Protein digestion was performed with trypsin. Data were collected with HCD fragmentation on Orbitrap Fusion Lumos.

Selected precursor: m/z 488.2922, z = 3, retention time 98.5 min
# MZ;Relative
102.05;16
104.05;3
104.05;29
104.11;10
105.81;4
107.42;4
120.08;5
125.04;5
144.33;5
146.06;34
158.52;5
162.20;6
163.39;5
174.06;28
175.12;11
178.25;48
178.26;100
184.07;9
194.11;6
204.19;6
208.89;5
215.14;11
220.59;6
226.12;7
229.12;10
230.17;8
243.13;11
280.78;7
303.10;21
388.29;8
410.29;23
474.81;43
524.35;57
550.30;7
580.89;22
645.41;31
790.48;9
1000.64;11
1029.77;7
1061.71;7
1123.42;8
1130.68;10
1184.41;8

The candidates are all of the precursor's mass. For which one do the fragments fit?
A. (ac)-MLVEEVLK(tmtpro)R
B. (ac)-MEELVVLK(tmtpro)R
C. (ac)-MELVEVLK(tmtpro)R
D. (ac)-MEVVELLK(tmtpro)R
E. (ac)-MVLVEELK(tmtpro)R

C, that is, (ac)-MELVEVLK(tmtpro)R.

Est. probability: 0.99
Assigned peaks:
102.05 immonium E
104.05 immonium M
146.06 a1
174.06 b1
175.12 y1
215.14 EL-CO internal
229.12 VE internal
243.13 EL internal
303.10 b2
410.29 y4++
474.81 y5++
524.35 y6++
580.89 y7++
645.41 y8++